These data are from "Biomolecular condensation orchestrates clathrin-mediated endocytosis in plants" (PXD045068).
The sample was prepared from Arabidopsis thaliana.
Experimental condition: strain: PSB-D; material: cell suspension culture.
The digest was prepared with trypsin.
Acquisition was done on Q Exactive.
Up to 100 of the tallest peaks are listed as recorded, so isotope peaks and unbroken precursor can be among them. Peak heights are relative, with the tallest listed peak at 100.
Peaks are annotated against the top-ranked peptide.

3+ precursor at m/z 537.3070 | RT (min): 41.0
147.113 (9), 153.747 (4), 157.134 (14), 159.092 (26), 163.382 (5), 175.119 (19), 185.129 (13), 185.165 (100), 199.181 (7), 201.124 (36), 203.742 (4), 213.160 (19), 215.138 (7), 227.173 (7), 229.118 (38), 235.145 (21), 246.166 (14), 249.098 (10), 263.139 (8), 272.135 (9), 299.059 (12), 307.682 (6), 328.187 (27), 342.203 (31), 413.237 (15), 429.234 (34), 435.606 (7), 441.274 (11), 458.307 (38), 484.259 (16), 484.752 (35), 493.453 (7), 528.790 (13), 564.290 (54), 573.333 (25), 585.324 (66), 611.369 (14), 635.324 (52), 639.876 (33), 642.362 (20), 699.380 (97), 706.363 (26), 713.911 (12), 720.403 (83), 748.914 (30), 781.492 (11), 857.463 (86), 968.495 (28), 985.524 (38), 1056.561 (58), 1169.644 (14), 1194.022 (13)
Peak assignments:
ion	m/z
y1	175.119
y4	458.307
y5	573.333
y6	720.403
y7	857.463
y7^2	429.234
y8	985.524
y9	1056.561
y9^2	528.790
y10	1169.644
y10^2	585.324
y12^2	699.380
y13^2	748.914
b2	213.160
b3	328.187
b4	441.274
y8-17	968.495
y8-18^2	484.259
y8-17^2	484.752
a2	185.165
internal LA-28	157.134
internal LA	185.129
internal DI-28	201.124
internal DI	229.118
internal DIL	342.203
internal DILA	413.237
Plausible peptides:
1. LVDILAQHFDIVAR (secure)
Modifications: none; Formula: C74H120N20O20; Precursor error: +0.2 ppm; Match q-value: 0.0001; Precursor neutral mass: 1608.899 Da; Order not shown by the fragments: I11-A13